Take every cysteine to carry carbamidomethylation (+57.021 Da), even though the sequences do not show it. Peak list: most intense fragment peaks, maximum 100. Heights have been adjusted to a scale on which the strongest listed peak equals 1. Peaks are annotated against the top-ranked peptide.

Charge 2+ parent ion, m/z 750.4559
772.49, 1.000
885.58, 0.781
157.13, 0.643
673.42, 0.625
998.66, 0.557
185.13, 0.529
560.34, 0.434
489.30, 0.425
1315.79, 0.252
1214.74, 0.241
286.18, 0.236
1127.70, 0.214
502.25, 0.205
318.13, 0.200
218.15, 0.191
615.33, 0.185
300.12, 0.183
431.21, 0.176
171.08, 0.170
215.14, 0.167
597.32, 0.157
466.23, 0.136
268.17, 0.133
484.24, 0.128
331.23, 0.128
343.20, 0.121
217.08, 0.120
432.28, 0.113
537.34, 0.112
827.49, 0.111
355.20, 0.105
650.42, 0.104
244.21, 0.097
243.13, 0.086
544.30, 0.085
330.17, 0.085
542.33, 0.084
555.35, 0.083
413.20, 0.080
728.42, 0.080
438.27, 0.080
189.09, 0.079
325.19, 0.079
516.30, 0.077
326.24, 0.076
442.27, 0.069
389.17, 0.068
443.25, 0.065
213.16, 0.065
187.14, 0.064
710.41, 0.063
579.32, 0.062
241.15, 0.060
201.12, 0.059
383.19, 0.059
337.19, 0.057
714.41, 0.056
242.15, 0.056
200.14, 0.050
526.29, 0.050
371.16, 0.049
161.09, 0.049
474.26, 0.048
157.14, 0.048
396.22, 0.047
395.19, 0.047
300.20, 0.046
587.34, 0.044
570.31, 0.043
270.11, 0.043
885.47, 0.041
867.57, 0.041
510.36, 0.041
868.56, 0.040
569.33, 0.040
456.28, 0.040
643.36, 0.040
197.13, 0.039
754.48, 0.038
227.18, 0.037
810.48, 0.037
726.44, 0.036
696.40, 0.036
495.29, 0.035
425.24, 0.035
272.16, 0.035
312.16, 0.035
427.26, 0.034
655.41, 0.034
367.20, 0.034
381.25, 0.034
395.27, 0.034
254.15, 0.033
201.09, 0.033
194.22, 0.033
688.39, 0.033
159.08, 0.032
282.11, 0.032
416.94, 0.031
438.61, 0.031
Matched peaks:
y2	218.15
y3	331.23
y4	432.28
y5	489.30
y6	560.34
y7	673.42
y8	772.49
y9	885.58
y10	998.66
y11	1127.70
y12	1214.74
y13	1315.79
b2	185.13
b3	286.18
b5	502.25
b6	615.33
b7	728.42
b8	827.49
y2-18	200.14
y2-17	201.12
y6-18	542.33
y7-18	655.41
y8-18	754.48
y9-18	867.57
y9-17	868.56
y11-18^2	555.35
b3-18	268.17
b4-18	355.20
b5-18	484.24
b6-18	597.32
b7-18	710.41
a2	157.13
a5	474.26
a6	587.34
int(GT)	159.08
int(TS-28)	161.09
int(TS-18)	171.08
int(LT-28)	187.14
int(TS)	189.09
int(LT-18)	197.13
int(IV)	213.16
int(LT)	215.14
int(SE)	217.08
int(LI)	227.18
int(LAG)	242.15
int(EL)	243.13
int(GTI-18)	254.15
int(GTI)	272.16
int(TSE-18)	300.12
int(SEL-18)	312.16
int(TSE)	318.13
int(LIV)	326.24
int(SEL)	330.17
int(LAGT)	343.20
int(LTSE)	431.21
int(SELI)	443.25
Proposed sequence: ALTSELIVLAGTIAK [almost certain]
Chemical formula: C68H122N16O21
Precursor mass error: +0.1 ppm
Protein: Ras guanine nucleotide exchange factor, putative (EHI_023270, C4LUN8)
Protein positions: 372-386
Measured neutral mass: 1498.897 Da
Order taken from the database: A1-L2, A14-K15

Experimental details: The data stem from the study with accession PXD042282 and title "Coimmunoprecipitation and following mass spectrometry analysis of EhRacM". The sample material stems from Entamoeba histolytica HM-1:IMSS. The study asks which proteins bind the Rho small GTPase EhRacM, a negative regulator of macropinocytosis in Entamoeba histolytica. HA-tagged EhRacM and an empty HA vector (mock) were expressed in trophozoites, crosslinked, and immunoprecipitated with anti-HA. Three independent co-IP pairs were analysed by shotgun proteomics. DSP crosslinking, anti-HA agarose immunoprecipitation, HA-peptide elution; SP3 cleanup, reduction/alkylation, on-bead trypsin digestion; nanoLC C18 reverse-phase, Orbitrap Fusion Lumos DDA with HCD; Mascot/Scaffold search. Sample conditions: strain: HM-1:IMSS; material: trophozoites; genotype: HA-EhRacM overexpression; treatment: DSP crosslinking; medium: BIS medium; extract: anti-HA co-immunoprecipitation eluate. The proteins were cleaved with trypsin. The mass spectrometer used for acquisition was Orbitrap Fusion Lumos.